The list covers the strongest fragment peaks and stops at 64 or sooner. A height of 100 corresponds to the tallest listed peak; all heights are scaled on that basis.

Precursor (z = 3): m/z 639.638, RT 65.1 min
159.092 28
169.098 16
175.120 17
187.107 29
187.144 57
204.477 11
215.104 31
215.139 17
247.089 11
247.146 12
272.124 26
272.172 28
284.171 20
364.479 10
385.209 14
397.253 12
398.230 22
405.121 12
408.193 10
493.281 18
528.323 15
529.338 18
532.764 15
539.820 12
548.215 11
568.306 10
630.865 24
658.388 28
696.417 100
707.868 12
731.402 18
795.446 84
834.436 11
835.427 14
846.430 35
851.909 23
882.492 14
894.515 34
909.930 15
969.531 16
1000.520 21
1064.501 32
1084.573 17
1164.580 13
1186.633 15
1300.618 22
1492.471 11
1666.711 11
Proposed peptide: VDSSDIDTDSWPAPQRK
P(correct): 90%
Could also be: none
Modified residues: none; Formula: C81H125N23O31; Theoretical neutral mass: 1915.8912 Da; Intensity explained: 28%; Cleavages seen: 7 of 16; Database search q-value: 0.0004; Taxon: Mus musculus; Precursor neutral mass: 1915.892 Da; Order taken from the database: V1-D2, S3-I6, D7-T8, P12-A13, P14-K17
Interpreted peaks: 159.092 (immonium W); 187.107 (a2); 215.104 (b2); 528.323 (y4); 696.417 (y6); 851.909 (y15^2); 882.492 (y7); 969.531 (y8); 1084.573 (y9); 1300.618 (y11)

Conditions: Biological source: Mus musculus. Proteolysis was carried out with trypsin. How were the spectra acquired? On Orbitrap Exploris 480, using HCD.